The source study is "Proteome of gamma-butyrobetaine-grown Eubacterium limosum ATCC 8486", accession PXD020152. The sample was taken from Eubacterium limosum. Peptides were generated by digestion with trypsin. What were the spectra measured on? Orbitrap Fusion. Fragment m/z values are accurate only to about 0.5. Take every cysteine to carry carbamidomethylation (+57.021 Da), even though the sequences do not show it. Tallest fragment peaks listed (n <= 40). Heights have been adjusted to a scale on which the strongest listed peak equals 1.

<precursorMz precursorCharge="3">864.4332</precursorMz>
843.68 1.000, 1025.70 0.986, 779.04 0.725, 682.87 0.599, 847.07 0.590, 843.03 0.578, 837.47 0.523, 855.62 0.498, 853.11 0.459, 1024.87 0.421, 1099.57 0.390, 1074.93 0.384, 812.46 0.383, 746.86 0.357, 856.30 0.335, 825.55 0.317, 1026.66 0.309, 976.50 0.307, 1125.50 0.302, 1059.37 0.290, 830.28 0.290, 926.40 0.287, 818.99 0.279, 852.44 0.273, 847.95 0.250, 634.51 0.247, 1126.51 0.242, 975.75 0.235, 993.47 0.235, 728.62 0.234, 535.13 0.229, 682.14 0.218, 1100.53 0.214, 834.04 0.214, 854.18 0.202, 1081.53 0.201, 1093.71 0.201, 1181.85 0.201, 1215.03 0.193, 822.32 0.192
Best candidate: ENVTVVVKDDEPSVDKVVETM[Oxidation]DK
Reliability: 90%
Lower-ranked matches: n/a
Mods: oxidation on M21
Calculated mass: 2590.2684 Da
Intensity explained: 27%
Protein match: Phasin family protein (B2M23_01605, A0AAC9QRB7)
Measured neutral mass: 2590.278 Da
Assigned peaks:
843.68 1.000 unassigned, 1025.70 0.986 unassigned, 779.04 0.725 unassigned, 682.87 0.599 unassigned, 847.07 0.590 unassigned, 843.03 0.578 unassigned, 837.47 0.523 y7, 855.62 0.498 unassigned, 853.11 0.459 unassigned, 1024.87 0.421 y18^2, 1099.57 0.390 b10, 1074.93 0.384 y19^2, 812.46 0.383 unassigned, 746.86 0.357 y13^2, 856.30 0.335 unassigned, 825.55 0.317 unassigned, 1026.66 0.309 unassigned, 976.50 0.307 unassigned, 1125.50 0.302 y20^2, 1059.37 0.290 unassigned, 830.28 0.290 unassigned, 926.40 0.287 y16^2, 818.99 0.279 unassigned, 852.44 0.273 b8-17, 847.95 0.250 unassigned, 634.51 0.247 unassigned, 1126.51 0.242 unassigned, 975.75 0.235 y17^2, 993.47 0.235 unassigned, 728.62 0.234 b20^3, 535.13 0.229 unassigned, 682.14 0.218 unassigned, 1100.53 0.214 b10 isotope, 834.04 0.214 unassigned, 854.18 0.202 unassigned, 1081.53 0.201 b10-18, 1093.71 0.201 unassigned, 1181.85 0.201 unassigned, 1215.03 0.193 unassigned, 822.32 0.192 unassigned